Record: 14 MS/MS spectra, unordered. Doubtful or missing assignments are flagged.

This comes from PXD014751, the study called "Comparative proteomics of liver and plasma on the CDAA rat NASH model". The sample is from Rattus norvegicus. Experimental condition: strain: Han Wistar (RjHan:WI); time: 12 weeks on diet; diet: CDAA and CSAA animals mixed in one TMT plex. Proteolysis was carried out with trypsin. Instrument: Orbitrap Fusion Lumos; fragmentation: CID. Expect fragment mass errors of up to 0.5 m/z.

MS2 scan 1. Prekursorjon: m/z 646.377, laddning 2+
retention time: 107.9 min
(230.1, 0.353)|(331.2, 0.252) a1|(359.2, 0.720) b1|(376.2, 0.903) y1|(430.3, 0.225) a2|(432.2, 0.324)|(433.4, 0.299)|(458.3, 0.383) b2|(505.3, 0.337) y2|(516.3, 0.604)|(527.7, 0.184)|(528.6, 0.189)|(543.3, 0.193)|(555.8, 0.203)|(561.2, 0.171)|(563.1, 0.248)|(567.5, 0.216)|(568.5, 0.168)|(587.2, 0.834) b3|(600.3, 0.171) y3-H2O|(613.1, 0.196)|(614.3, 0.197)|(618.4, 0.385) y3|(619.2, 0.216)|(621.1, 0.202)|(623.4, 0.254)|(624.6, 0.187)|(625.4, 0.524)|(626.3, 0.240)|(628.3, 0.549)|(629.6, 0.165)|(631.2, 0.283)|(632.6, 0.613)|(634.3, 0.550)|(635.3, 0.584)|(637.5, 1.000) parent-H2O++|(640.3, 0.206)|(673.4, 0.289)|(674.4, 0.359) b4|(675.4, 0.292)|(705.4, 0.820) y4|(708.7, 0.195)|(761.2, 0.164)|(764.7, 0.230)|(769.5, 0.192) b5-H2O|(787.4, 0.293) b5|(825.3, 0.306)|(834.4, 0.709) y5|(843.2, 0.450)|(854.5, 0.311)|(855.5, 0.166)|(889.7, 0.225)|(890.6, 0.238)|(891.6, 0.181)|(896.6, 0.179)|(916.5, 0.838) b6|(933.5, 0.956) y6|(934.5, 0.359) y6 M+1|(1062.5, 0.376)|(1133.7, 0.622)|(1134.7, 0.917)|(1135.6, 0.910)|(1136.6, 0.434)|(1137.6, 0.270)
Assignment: [+229.1629]-EVESLEK[+229.1629] 99%
Matched intensity: 40%; Residues whose order the peaks leave open: none

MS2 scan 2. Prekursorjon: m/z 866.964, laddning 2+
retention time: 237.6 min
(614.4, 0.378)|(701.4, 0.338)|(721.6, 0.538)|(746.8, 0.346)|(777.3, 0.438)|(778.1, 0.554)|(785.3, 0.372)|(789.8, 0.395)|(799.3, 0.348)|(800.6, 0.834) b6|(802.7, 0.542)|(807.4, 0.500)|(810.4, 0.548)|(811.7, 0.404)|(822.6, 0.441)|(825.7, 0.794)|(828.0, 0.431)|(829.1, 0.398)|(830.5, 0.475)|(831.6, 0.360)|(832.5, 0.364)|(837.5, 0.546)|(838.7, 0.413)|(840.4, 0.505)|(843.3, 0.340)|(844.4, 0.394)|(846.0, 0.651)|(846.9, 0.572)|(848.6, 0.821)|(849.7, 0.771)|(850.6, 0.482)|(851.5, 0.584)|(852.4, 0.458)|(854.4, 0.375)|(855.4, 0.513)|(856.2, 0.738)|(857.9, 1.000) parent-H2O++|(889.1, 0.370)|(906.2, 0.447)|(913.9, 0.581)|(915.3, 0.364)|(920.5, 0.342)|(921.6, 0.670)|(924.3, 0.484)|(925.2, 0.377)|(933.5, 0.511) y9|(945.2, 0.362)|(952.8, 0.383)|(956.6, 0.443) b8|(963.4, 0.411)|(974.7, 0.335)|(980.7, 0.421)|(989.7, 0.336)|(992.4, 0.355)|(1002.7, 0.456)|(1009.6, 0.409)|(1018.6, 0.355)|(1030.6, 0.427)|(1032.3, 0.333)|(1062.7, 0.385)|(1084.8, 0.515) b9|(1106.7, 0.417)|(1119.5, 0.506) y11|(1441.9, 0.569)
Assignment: [+229.1629]-LTAVSVGVQGSGWGW 55%

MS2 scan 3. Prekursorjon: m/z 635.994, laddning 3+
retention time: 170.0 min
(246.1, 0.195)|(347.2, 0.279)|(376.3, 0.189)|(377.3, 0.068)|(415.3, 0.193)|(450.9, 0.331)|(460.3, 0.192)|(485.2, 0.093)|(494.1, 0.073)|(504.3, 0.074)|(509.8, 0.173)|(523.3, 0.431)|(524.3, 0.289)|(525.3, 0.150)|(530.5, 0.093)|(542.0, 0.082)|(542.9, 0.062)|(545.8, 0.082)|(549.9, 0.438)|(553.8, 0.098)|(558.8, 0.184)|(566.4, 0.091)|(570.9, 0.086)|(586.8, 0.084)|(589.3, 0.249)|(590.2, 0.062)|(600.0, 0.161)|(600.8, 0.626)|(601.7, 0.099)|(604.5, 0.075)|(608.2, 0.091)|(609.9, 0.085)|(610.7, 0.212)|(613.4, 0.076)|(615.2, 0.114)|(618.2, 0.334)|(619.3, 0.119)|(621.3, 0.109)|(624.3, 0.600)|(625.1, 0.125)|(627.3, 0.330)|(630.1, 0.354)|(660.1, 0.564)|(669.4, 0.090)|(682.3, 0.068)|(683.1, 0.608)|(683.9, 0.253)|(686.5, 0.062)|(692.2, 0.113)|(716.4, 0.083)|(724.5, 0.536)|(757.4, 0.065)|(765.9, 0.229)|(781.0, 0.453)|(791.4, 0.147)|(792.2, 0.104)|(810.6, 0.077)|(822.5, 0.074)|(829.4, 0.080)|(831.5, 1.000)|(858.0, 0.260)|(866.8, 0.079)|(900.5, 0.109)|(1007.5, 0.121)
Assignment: unidentified

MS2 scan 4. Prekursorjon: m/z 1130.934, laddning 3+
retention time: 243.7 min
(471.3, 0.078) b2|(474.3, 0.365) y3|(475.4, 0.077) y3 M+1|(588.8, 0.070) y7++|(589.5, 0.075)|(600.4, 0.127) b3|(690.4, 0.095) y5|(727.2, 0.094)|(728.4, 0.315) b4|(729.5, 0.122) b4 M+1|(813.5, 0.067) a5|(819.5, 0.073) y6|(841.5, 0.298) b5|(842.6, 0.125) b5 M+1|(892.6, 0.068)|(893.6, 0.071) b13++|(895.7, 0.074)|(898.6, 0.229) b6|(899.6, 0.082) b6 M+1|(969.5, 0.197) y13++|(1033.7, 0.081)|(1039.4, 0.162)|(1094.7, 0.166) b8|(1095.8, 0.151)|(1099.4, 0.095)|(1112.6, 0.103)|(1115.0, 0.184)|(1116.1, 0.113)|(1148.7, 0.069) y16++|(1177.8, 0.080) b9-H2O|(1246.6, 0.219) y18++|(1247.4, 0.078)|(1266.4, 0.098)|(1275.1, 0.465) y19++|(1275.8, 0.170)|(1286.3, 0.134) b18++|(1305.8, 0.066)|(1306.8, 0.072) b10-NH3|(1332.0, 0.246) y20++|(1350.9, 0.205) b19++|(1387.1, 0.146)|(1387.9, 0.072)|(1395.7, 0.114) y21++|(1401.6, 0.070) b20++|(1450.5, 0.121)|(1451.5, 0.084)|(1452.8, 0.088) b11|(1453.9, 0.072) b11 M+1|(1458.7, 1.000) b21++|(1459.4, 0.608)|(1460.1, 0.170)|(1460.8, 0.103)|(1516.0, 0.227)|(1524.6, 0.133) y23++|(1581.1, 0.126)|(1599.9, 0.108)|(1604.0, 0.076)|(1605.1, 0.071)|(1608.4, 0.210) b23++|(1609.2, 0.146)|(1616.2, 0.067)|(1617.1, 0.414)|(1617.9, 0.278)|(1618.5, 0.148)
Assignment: [+229.1629]-LQEQLGPVTQEFWAN[+0.9840]LEK[+229.1629]ETDWLR with an M+1 precursor 80%; or [+229.1629]-LQEQLGPVTQ[+0.9840]EFWANLEK[+229.1629]ETDWLR with an M+1 precursor 5%
Source protein: Apolipoprotein A-I (Apoa1, P04639); Residues: 83-106

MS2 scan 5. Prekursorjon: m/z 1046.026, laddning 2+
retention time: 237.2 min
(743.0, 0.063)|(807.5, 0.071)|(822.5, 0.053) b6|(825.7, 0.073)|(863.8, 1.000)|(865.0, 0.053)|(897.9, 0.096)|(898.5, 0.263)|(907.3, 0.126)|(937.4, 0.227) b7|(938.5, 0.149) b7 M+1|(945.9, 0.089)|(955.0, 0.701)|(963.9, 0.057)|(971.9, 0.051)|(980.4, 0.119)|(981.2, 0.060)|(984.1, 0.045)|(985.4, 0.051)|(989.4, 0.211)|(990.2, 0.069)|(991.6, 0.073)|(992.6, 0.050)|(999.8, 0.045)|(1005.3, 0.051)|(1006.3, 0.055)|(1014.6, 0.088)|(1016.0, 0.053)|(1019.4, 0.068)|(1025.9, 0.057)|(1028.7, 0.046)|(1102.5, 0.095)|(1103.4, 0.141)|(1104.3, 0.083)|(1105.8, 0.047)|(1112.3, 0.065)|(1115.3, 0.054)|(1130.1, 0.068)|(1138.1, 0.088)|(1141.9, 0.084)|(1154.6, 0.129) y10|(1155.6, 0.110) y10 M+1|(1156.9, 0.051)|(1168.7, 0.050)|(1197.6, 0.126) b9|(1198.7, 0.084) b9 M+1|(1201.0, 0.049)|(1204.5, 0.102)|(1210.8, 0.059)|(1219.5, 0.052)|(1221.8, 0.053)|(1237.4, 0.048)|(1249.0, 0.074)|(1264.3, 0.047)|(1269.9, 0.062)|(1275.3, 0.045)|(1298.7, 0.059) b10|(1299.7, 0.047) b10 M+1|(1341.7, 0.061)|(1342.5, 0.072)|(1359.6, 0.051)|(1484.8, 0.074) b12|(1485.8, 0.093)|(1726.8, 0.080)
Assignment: [+229.1629]-AVTGYTDPYTGEQISLF 85%
Matched intensity: 16%; Source protein: Epiplakin 1 (Eppk1, A0A8I6AHY5); Termini: one end was not made by the enzyme; Residues whose order the peaks leave open: A1-T6, P8-Y9, G11-E12, Q13-F17

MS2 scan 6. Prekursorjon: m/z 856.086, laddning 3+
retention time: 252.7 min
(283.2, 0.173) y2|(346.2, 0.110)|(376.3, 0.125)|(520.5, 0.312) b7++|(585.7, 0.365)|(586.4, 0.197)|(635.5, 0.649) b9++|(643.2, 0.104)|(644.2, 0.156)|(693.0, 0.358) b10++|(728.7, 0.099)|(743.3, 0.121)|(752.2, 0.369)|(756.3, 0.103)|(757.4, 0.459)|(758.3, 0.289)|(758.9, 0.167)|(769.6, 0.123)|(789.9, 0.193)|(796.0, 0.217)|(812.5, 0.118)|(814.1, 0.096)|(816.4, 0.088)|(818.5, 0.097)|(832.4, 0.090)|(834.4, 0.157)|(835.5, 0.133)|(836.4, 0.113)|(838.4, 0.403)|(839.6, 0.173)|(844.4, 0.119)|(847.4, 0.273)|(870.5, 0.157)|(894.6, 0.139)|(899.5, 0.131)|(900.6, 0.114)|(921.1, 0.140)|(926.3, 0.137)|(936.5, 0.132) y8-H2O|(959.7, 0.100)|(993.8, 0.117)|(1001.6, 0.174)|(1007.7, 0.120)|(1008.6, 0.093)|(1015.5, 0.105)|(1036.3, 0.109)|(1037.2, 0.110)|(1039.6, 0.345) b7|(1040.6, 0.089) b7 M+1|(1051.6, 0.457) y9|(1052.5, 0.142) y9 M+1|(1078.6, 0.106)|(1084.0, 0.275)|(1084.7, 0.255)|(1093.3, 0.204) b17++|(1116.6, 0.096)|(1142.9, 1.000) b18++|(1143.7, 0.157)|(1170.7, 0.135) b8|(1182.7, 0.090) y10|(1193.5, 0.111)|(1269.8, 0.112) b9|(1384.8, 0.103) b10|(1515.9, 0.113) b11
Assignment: [+229.1629]-LLEPEDIMVDMPDEQSIVTY 90%
Matched intensity: 36%; Termini: one end was not made by the enzyme; Residues whose order the peaks leave open: L1-I7, P12-I17, T19-Y20

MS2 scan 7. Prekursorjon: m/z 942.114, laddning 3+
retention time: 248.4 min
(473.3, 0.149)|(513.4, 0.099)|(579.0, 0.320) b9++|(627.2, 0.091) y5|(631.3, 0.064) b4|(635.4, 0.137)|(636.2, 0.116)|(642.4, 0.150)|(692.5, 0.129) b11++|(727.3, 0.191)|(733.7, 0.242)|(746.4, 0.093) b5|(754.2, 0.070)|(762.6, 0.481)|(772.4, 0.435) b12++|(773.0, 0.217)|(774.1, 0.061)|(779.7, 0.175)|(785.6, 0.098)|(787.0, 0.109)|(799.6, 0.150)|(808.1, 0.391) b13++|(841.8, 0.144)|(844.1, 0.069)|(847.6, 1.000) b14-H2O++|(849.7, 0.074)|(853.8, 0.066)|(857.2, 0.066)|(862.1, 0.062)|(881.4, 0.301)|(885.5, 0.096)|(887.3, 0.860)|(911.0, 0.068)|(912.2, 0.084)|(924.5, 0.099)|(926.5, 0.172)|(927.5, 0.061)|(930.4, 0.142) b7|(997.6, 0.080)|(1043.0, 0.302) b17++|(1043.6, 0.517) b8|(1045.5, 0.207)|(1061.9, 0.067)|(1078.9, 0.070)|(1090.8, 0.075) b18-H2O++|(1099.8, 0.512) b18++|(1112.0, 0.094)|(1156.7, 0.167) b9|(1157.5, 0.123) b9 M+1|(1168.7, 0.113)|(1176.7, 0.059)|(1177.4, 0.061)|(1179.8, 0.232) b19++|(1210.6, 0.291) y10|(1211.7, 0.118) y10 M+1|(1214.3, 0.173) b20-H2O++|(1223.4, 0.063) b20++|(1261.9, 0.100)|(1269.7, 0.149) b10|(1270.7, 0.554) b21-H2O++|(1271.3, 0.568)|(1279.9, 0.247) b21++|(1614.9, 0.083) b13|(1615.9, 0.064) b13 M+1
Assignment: [+229.1629]-GSPC[+57.0215]DPSLILNC[+57.0215]APC[+57.0215]NVIC[+57.0215]SITF 90%
Matched intensity: 51%; Termini: one end was not made by the enzyme; Residues whose order the peaks leave open: G1-C4, P6-S7, P14-V17, T22-F23

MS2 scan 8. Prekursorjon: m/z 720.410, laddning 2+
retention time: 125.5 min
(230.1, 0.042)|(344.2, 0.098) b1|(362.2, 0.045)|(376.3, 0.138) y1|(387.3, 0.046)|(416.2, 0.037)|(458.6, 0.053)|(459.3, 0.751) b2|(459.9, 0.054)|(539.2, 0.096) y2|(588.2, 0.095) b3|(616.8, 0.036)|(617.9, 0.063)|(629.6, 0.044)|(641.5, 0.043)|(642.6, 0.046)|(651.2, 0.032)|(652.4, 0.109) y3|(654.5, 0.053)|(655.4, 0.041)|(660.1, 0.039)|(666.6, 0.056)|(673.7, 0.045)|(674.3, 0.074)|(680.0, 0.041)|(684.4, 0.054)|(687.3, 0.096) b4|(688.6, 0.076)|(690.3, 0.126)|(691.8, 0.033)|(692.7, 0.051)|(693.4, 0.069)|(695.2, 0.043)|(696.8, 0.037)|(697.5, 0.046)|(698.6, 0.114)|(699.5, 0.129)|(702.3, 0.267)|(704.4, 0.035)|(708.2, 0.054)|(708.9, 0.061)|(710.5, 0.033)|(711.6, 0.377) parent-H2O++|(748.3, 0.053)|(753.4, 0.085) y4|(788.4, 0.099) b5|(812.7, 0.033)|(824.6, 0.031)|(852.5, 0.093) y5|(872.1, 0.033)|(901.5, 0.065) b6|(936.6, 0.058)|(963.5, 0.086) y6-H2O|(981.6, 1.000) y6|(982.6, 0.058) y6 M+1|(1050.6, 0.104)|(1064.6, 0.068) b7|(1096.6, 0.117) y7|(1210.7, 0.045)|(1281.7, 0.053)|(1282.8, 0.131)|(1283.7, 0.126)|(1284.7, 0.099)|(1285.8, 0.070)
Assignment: [+229.1629]-NN[+0.9840]EVTLYK[+229.1629] 99%
Matched intensity: 54%; Residues whose order the peaks leave open: none

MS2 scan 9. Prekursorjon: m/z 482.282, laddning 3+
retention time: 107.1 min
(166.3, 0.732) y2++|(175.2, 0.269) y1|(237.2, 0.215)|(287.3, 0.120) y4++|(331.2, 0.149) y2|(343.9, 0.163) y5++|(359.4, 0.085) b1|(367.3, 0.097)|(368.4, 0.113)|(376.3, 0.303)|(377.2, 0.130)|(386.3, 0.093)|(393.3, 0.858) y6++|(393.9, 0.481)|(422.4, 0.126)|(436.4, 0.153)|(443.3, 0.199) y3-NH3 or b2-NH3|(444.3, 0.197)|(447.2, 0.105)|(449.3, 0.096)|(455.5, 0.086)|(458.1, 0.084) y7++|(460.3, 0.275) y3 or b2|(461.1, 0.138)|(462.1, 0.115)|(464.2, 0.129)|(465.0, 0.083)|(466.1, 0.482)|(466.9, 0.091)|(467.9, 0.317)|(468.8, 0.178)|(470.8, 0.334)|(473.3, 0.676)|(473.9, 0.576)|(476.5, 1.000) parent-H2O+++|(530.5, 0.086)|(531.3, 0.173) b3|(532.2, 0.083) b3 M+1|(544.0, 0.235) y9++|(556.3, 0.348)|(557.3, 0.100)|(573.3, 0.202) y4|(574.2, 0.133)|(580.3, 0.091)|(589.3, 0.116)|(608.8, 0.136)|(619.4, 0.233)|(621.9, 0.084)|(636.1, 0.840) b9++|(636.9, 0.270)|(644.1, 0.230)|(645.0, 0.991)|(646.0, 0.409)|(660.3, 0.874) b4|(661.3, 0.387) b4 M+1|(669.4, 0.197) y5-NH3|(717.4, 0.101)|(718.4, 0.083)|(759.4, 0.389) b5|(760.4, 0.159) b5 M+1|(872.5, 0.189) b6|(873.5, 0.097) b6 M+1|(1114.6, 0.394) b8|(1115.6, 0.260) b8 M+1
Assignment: [+229.1629]-ETAEVLLERR 99%
Matched intensity: 49%; Source protein: 3-hydroxyisobutyryl-CoA hydrolase, mitochondrial (Hibch, Q5XIE6); Residues: 33-42; Termini: one end was not made by the enzyme; Residues whose order the peaks leave open: T2-A3, L7-E8

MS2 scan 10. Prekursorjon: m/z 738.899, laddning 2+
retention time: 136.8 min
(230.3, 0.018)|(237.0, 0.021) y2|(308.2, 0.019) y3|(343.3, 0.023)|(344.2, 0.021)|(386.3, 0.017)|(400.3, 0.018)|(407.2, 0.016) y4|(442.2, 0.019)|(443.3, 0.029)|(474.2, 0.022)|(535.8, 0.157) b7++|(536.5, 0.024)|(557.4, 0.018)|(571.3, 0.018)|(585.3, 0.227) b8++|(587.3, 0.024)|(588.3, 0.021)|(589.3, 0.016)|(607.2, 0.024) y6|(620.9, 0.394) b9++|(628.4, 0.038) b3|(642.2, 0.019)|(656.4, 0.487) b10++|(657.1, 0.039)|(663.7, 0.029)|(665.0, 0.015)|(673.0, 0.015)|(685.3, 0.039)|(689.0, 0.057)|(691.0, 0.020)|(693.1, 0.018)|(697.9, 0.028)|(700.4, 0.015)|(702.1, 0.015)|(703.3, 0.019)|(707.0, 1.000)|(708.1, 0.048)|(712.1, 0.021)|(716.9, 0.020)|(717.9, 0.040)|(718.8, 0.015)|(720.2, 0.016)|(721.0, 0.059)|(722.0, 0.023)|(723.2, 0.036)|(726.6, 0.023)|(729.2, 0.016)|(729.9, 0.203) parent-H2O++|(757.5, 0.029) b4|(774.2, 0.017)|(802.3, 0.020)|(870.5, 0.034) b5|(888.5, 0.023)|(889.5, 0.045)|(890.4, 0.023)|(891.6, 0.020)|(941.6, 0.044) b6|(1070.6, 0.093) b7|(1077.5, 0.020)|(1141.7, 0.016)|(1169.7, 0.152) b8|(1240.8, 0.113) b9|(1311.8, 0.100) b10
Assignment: [+229.1629]-RIEEIAEVAAM[+15.9949] 99%
Matched intensity: 50%; Source protein: Beta-ureidopropionase (Upb1, Q03248); Residues: 99-109; Termini: one end was not made by the enzyme; Residues whose order the peaks leave open: R1-E3

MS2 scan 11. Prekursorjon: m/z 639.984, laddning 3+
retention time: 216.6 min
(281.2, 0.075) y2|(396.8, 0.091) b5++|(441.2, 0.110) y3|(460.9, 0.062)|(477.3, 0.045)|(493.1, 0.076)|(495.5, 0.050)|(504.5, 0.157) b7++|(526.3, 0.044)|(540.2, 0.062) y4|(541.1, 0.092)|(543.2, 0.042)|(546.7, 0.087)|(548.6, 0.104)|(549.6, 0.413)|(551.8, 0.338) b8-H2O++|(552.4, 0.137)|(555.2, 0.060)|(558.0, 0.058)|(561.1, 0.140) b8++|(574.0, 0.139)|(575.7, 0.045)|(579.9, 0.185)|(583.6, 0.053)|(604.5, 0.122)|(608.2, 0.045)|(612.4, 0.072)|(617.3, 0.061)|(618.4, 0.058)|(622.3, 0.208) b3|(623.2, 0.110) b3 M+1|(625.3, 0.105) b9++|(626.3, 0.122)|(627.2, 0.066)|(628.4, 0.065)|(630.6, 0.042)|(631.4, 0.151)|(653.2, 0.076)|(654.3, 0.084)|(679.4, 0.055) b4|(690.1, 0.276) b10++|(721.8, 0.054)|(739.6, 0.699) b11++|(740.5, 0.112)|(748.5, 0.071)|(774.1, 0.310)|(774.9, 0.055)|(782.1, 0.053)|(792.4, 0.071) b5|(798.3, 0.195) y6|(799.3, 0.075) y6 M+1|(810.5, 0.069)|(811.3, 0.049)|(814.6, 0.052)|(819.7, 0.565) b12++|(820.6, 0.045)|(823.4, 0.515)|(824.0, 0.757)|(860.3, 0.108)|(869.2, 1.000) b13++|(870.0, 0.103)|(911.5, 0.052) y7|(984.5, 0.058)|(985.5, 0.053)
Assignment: [+229.1629]-TYQGLQSLEEVC[+57.0215]VY 90%
Matched intensity: 46%; Source protein: Cysteine and histidine-rich domain-containing protein 1 (Chordc1, D4A4T9); Residues: 165-178; Termini: one end was not made by the enzyme; Residues whose order the peaks leave open: T1-Q3, Q6-S7

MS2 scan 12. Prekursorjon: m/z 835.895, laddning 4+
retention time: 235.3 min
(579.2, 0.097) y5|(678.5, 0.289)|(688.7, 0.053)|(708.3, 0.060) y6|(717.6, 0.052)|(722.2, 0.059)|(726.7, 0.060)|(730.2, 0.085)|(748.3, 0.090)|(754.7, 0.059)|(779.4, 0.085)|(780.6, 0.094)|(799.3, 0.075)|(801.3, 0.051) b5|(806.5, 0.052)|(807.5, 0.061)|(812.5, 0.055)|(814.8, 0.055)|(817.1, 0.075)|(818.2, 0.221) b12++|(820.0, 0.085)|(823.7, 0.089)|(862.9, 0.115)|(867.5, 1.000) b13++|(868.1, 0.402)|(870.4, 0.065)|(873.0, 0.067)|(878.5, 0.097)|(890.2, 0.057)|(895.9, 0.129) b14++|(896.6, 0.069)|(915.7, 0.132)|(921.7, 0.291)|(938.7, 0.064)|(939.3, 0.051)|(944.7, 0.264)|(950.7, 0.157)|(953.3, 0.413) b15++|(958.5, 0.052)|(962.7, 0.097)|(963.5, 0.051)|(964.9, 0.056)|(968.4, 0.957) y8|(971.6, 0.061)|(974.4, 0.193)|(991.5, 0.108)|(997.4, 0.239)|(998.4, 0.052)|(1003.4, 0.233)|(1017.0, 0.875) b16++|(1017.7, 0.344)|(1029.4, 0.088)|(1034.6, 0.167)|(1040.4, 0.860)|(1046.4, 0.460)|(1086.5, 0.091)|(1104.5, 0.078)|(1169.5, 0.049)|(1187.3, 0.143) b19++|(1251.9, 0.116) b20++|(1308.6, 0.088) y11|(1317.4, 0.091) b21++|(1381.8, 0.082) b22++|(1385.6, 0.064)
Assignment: [+229.1629]-LPSC[+57.0215]NLEIIDHIVGNQPDQEMESASEW 90%
Matched intensity: 39%; Source protein: 4-hydroxyphenylpyruvate dioxygenase (Hpd, P32755); Residues: 173-199; Termini: one end was not made by the enzyme; Residues whose order the peaks leave open: L1-N5, L6-I12, P17-Q19, S23-W27

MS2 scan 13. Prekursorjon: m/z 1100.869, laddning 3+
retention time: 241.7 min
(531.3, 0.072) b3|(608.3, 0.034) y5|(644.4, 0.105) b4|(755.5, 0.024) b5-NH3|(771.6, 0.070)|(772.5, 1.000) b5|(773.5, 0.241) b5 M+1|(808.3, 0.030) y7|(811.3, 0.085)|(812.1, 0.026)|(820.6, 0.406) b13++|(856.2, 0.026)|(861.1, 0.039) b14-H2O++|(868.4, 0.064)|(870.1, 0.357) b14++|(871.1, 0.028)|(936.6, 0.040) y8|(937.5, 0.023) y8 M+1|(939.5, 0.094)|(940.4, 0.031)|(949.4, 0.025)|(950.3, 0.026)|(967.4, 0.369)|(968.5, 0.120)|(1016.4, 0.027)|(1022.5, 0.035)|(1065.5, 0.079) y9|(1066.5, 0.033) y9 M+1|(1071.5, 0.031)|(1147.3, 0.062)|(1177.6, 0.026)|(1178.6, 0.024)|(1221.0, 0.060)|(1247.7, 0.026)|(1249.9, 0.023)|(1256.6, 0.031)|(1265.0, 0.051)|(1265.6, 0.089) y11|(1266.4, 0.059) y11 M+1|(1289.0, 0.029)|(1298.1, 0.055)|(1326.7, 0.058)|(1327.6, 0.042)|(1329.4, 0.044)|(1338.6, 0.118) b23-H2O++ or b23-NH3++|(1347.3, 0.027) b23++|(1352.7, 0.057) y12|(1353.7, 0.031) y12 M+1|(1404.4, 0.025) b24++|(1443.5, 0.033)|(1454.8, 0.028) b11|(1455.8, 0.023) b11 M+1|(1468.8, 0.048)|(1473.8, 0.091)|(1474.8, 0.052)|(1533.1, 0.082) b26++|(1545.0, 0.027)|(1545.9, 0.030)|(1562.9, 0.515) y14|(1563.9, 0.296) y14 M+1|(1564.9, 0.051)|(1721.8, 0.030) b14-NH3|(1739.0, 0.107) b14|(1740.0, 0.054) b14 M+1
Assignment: [+229.1629]-SVDIQPPEDEDQGVPLSSIEQTVNQEFA 90%
Matched intensity: 68%; Termini: one end was not made by the enzyme; Residues whose order the peaks leave open: S1-D3, P6-D11, Q12-G13, P15-L16, S18-I19, T22-V23, Q25-E26, F27-A28

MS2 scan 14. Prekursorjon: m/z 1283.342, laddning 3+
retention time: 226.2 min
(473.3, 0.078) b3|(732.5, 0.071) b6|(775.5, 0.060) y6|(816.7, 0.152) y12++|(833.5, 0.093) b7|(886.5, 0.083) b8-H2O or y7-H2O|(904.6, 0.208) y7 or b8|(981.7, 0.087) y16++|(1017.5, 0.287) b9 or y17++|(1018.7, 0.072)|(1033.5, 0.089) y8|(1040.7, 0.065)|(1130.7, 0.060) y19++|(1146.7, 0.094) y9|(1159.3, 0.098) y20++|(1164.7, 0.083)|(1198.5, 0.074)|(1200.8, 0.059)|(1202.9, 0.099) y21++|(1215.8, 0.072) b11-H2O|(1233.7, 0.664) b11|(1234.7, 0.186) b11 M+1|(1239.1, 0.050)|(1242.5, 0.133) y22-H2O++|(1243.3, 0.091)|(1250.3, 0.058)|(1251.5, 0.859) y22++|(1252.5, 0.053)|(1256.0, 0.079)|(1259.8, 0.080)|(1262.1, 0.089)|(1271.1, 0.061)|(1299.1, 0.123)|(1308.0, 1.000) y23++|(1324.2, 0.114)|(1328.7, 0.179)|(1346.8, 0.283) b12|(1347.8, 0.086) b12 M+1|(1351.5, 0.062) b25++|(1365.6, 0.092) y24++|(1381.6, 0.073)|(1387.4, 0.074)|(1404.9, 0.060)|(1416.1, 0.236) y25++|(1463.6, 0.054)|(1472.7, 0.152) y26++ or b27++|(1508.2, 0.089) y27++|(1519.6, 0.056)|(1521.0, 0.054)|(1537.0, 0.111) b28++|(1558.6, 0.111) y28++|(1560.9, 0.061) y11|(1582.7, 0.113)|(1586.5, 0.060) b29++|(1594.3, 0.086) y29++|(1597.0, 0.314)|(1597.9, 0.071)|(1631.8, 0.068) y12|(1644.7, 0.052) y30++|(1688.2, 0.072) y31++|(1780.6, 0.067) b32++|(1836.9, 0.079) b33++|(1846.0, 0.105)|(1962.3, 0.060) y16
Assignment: [+229.1629]-SGVSTATAITDIPSGNLAGSGEAGK[+229.1629]LEEVMQELR with an M+1 precursor 95%; or [+229.1629]-SGVSTATAITDIPSGN[+0.9840]LAGSGEAGK[+229.1629]LEEVMQELR 5%
Either deamidation, or the instrument picked a heavier isotope.
Matched intensity: 73%; Source protein: Coronin (Coro1b, G3V940); Residues: 430-463; Residues whose order the peaks leave open: S1-V3, A8-I9, N16-A18, G19-E22, G24-K25, M30-E32